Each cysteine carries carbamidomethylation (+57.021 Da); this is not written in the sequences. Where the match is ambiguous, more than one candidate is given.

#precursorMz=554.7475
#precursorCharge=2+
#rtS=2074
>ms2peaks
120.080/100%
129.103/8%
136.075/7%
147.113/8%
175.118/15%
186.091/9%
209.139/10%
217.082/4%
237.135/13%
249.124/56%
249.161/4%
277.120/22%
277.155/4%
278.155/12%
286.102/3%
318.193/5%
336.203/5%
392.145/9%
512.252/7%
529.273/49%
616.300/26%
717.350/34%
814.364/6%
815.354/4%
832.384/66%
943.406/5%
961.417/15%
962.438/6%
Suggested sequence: FEDTSPAGER
Chance of being right: 99%
Alternative assignments: none
PTMs: none; Elemental formula: C46H69N13O19; Calculated mass: 1107.4833 Da; Precursor mass error: -2.5 ppm; Intensity explained: 82%; Bond coverage: 6 of 9; Protein match: Heat shock protein 75 kDa, mitochondrial (Trap1, Q5XHZ0); Location: 566-575; Observed mass: 1107.480 Da; Order taken from the database: P6-E9
Marked peaks:
  175.118 y1+
  529.273 y5+
  616.300 y6+
  717.350 y7+
  832.384 y8+
  961.417 y9+
  277.120 b2+
  392.145 b3+
  512.252 y5-NH3+
  814.364 y8-H2O+
  815.354 y8-NH3+
  943.406 y9-H2O+
  249.124 a2+
  217.082 internal-DT
  120.080 Imm-F

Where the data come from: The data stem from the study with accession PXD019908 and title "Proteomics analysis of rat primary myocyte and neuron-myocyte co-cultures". Taxonomy: Rattus norvegicus. Conditions of this sample: material: neonatal cardiomyocyte and sympathetic neuron co-culture cells; treatment: co-culture with sympathetic stellate neurons. Digest: trypsin. MS/MS acquired on Q Exactive.